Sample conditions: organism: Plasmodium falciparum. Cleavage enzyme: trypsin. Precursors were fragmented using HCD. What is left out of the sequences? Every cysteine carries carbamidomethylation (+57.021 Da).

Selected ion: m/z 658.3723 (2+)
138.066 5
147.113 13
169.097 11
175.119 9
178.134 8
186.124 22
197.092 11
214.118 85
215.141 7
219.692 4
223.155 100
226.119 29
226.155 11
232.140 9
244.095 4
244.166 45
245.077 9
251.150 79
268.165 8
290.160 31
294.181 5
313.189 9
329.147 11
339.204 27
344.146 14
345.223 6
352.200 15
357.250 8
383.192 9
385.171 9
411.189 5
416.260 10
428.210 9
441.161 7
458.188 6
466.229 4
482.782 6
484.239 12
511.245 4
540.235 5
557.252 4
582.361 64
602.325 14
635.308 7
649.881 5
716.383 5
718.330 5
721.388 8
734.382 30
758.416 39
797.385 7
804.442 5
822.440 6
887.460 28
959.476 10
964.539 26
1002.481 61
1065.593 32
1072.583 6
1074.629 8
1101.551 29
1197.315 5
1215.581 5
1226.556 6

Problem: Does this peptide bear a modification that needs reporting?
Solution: No modifications to list.

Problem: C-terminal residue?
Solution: Residue: lysine (K).

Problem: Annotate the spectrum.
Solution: a2 223.155, b2 251.150, y5 582.361, y2 244.166, y10 1065.593, b7 734.382, int(PQ) 226.119, int(PQL) 339.204, y9 964.539, b3 352.200, y1 147.113, y2-H2O 226.155, int(PDAV) 383.192, int(TPDA) 385.171, y3 357.250, int(AVP) 268.165, b6 635.308, int(IT) 215.141, b10 1072.583, y9²⁺ 482.782, b7-H2O 716.383

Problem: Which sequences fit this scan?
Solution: HITPDAVPQLPK
Probability: 0.99

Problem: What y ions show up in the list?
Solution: y1, y2, y3, y5, y9 and y10.

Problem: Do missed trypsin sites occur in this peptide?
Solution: Zero missed sites.